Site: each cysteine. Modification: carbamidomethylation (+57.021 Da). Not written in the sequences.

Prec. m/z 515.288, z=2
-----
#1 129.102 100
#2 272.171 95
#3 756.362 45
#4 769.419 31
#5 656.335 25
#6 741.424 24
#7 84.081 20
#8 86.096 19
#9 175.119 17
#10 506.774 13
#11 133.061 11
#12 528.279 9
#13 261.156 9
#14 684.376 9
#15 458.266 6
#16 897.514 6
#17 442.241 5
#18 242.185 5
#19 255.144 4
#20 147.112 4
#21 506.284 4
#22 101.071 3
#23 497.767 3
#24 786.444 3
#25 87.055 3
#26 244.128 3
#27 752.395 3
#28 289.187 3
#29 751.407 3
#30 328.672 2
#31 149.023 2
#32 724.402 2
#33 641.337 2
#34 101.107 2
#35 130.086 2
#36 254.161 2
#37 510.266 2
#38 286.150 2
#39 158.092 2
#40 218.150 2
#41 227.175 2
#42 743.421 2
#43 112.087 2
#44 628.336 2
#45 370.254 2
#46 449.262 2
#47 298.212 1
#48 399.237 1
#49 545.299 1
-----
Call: ERLEQLKN
P(correct): 0.99
Competing matches: nothing close
Molecular formula: C43H76N14O15 | Theoretical neutral mass: 1028.5615 Da | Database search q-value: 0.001 | Measured neutral mass: 1028.561 Da
Fragment matches:
769.419	b6
656.335	b5
741.424	a6
84.081	immonium K-NH3
86.096	immonium L/I
506.774	precursor-NH3++
133.061	y1
528.279	b4
261.156	y2
897.514	b7
506.284	precursor-H2O++
101.071	immonium Q
87.055	immonium N
244.128	y2-NH3
752.395	b6-NH3
751.407	b6-H2O
328.672	b5++
101.107	immonium K
510.266	b4-H2O
286.150	b2
112.087	immonium R-NH3
449.262	b7++
399.237	b3

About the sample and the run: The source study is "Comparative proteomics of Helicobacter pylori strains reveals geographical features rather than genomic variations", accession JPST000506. The proteins had been digested by trypsin.